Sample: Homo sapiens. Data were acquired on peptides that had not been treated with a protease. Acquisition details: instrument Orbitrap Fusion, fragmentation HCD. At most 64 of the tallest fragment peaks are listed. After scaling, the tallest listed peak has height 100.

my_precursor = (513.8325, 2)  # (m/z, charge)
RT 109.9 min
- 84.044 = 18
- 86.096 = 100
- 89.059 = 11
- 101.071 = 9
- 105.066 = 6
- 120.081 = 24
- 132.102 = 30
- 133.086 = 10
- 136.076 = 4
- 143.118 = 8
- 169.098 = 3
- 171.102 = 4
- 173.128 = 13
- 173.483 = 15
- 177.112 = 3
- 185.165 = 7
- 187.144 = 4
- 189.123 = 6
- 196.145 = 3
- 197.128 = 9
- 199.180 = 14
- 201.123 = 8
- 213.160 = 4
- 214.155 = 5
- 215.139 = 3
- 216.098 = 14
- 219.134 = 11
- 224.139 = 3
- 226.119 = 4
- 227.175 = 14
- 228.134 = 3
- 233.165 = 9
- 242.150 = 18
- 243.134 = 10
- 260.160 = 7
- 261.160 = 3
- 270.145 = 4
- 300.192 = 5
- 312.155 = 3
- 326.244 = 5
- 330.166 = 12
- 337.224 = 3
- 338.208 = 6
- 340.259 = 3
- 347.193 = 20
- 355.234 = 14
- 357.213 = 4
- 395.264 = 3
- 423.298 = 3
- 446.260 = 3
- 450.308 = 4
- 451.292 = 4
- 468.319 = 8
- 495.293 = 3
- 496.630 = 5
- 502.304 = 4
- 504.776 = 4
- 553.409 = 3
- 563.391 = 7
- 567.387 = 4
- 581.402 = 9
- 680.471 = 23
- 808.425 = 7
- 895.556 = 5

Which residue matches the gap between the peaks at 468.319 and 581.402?
The separation is 113.083, consistent with leucine or isoleucine (L/I) at residue mass 113.084.

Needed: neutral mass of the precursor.
1025.650 Da, calculated as (m/z − 1.00728) × 2.

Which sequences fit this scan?
1. QLLLLVSQL (0.95)

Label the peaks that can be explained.
86.096 = immonium L/I; 132.102 = y(1); 680.471 = b(6); 347.193 = y(3); 242.150 = b(2); 84.044 = immonium Q-NH3; 227.175 = int. LL; 216.098 = int. SQ; 355.234 = b(3); 199.180 = int. LL-CO; 330.166 = y(3)-NH3; 243.134 = y(2)-NH3; 101.071 = a(1); 581.402 = b(5); 468.319 = b(4); 185.165 = int. LV-CO; 563.391 = b(5)-H2O; 260.160 = y(2); 338.208 = b(3)-NH3; 895.556 = b(8); 300.192 = int. LVS; 214.155 = a(2); 326.244 = int. LLV; 213.160 = int. LV; 450.308 = b(4)-H2O; 451.292 = b(4)-NH3; 224.139 = b(2)-H2O; 446.260 = y(4); 337.224 = b(3)-H2O; 553.409 = a(5); 340.259 = int. LLL

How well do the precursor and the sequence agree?
The m/z should be 513.8315 in theory, so the error is +1.9 ppm.

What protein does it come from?
Putative inactive beta-glucuronidase-like protein SMA3 (GUSBP1, Q15486), residues 118 to 126.

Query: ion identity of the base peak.
The ion at m/z 86.096 is immonium L/I, corresponding to the immonium ion of leucine or isoleucine.

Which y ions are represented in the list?
y1, y2, y3 and y4.